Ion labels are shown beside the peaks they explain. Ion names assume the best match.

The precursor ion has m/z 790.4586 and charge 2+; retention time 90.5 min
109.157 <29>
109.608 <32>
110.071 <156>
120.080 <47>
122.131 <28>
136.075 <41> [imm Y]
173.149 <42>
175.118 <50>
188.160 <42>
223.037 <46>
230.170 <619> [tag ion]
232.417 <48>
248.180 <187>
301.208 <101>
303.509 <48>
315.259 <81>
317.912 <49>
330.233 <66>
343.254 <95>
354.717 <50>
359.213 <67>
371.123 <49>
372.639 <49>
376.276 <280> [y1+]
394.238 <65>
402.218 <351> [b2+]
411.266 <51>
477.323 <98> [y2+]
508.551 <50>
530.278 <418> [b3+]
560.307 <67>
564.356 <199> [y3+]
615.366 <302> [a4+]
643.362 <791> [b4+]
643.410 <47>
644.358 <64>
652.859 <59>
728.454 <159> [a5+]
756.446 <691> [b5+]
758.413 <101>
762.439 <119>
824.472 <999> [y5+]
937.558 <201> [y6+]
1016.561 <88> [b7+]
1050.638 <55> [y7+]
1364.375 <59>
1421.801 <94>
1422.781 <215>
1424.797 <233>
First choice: [TMT6plex]-GDQLLPYSTK[TMT6plex] - confident
Modifications: a TMT 6/10/11-plex tag on the N-terminus and a TMT 6/10/11-plex tag on K10; Molecular formula: C66[13C]8H120N14[15N]2O21; Monoisotopic mass: 1578.9023 Da; Explained intensity: 67%; Backbone bonds with an ion: 7 of 9; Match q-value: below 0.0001; Source protein: Transmembrane protein 43 (TMEM43, A0ABI7XBY5); Species: Felis catus; Precursor neutral mass: 1578.903 Da; Residues the ladder does not order: G1-D2, P6-Y7

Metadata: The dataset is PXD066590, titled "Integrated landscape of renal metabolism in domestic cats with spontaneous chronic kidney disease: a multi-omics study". The sample was taken from Felis catus. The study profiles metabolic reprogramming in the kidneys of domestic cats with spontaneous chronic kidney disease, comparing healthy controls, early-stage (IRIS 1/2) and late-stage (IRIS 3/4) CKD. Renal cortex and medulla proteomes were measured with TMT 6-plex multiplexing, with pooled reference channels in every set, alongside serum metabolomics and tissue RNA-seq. The sample: material: kidney cortex. Proteolytic enzyme: trypsin. MS used: Orbitrap Fusion Lumos.